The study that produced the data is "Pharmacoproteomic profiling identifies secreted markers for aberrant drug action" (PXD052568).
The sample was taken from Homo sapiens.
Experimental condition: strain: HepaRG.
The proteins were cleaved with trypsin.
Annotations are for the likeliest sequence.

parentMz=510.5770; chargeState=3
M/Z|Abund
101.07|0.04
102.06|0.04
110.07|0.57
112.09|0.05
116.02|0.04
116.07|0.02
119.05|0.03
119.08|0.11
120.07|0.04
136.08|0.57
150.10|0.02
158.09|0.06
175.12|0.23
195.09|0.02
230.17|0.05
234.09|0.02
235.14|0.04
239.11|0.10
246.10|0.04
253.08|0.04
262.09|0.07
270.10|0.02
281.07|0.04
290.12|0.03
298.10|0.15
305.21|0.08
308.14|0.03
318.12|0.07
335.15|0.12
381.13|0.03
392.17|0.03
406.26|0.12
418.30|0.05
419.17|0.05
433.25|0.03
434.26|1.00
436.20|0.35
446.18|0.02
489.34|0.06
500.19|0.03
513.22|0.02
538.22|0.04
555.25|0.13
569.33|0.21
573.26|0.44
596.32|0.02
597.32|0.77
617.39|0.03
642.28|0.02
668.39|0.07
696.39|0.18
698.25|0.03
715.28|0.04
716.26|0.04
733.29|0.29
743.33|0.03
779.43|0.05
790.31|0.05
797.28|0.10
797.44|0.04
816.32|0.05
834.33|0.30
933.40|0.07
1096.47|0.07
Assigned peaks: 175.12 y1 +R; 335.15 y2 +C[Carbamidomethyl]; 436.20 y3 +T; 573.26 y4 +H; 733.29 y5 +C[Carbamidomethyl]; 834.33 y6 +T; 933.40 y7 +V; 1096.47 y8 +Y; 434.26 b1 +[TMTpro]-E; 597.32 b2 +Y; 696.39 b3 +V; 797.44 b4 +T; 158.09 y1-NH3; 318.12 y2-NH3; 419.17 y3-NH3; 555.25 y4-H2O; 715.28 y5-H2O; 716.26 y5-NH3; 816.32 y6-H2O; 779.43 b4-H2O; 406.26 a1; 569.33 a2; 668.39 a3; 234.09 internal TC[Carbamidomethyl]-CO; 239.11 internal HT; 262.09 internal TC[Carbamidomethyl]; 270.10 internal C[Carbamidomethyl]H-CO; 298.10 internal C[Carbamidomethyl]H; 500.19 internal TC[Carbamidomethyl]HT; 102.06 E immonium; 110.07 H immonium; 112.09 R-NH3 immonium; 136.08 Y immonium; 305.21 intact tag
Peptide: [TMTpro]-EYVTC[Carbamidomethyl]HTC[Carbamidomethyl]R
Match confidence: very high
Modifications: a TMTpro tag on the N-terminus, carbamidomethylation on C5 and carbamidomethylation on C8 | Molecular formula: C57[13C]7H101N17[15N]2O20S2 | Share of listed intensity explained: 85% | Backbone bonds with an ion: 8 of 8 | Protein match: Eukaryotic translation initiation factor 2 subunit 2 (EIF2S2, P20042) | Organism: Homo sapiens | Observed mass: 1528.709 Da | Order not fixed by the main ion series: none